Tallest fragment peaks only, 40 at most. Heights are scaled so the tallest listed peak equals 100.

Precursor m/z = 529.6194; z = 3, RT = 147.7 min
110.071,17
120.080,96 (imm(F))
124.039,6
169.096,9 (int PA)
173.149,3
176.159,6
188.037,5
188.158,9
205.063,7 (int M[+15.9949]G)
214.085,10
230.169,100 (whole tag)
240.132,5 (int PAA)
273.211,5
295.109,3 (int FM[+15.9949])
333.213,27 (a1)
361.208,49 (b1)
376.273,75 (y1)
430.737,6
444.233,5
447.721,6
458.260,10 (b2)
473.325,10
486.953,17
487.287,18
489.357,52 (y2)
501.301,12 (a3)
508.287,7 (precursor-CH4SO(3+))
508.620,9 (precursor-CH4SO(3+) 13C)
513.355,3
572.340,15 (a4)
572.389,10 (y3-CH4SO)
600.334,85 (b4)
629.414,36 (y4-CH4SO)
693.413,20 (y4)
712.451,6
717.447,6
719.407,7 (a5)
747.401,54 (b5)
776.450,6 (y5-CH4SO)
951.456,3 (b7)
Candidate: [+229.1629]-MPAAFM[+15.9949]GM[+15.9949]LK[+229.1629] 99%
Mods: a TMT 6/10/11-plex tag on the N-terminus, oxidation on M6, oxidation on M8 and a TMT 6/10/11-plex tag on K10
Precursor error: -4.6 ppm
Matched intensity: 83%
Bonds covered: 8 of 9
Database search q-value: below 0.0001
Neutral mass: 1585.836 Da
Order not shown by the fragments: none

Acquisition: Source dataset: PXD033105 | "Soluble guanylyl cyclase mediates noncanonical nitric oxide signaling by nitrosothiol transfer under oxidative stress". The study's record names Mus musculus and Rattus norvegicus. Proteolysis was carried out with trypsin. The data come from Q Exactive HF.